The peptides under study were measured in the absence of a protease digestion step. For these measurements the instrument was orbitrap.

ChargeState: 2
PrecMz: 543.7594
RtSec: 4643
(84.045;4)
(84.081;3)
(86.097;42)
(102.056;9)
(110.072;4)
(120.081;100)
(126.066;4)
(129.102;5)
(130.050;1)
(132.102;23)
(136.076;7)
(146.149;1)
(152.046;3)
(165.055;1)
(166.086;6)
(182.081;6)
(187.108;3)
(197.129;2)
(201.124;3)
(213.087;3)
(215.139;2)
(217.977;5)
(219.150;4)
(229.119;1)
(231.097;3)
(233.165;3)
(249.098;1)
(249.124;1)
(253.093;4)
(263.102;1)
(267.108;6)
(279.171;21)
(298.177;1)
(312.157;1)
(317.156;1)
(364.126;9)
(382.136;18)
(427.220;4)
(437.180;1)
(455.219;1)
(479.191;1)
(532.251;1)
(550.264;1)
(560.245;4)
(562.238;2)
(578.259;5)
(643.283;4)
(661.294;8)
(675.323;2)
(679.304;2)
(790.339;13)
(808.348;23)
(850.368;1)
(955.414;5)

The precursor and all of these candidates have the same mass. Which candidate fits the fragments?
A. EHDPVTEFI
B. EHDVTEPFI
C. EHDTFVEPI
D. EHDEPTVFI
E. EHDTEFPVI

Select A (EHDPVTEFI). Compare the matched b and y ions: 9 for A, 6 for B, 4 for C, 6 for D and 4 for E.

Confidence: confident
Assigned peaks:
- immonium E-H2O, 84.05
- immonium L/I, 86.10
- a1, 102.06
- immonium H, 110.07
- immonium F, 120.08
- y1, 132.10
- int(PV), 197.13
- int(VT), 201.12
- int(DP), 213.09
- b4-H2O^2, 231.10
- b2-H2O, 249.10
- int(HD), 253.09
- b2, 267.11
- y2, 279.17
- int(PVT), 298.18
- int(DPV), 312.16
- b3-H2O, 364.13
- b3, 382.14
- int(PVTE), 427.22
- b4, 479.19
- a5, 550.26
- b5-H2O, 560.25
- b5, 578.26
- b6-H2O, 661.29
- b6, 679.30
- b7-H2O, 790.34
- b7, 808.35
- b8, 955.41